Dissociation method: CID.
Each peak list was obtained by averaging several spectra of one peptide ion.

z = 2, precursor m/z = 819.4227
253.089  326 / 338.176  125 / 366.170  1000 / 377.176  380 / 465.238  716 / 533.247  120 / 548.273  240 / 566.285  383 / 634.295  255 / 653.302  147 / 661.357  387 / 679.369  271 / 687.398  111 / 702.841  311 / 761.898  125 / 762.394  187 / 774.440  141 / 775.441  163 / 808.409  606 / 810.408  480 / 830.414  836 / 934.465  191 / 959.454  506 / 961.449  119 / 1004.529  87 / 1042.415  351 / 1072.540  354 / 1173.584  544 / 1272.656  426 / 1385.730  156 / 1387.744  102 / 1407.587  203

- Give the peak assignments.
  533.247: y5; 634.295: y6 +T; 830.414: y8 +PV; 959.454: y9 +E; 1072.540: y10 +L; 1173.584: y11 +T; 1272.656: y12 +V; 1385.730: y13 +I; 761.898: y14^2+ +H; 253.089: b2 +DH; 366.170: b3 +I; 465.238: b4 +V; 566.285: b5 +T; 679.369: b6 +L; 808.409: b7 +E; 1004.529: b9 +PV; 548.273: b5-H2O; 661.357: b6-H2O; 338.176: a3; 810.408: prec-H2O^2+; 762.394: y14^2+ isotope

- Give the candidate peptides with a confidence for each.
  DHIVTLEPVTGEAEK (confidence 99%)

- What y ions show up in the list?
  y5, y6, y8, y9, y10, y11, y12, y13 and y14.

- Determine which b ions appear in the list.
  b2, b3, b4, b5, b6, b7 and b9.

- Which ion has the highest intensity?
  m/z 366.170 is due to b3, that is, the first 3 residues (DHI), charge 1+.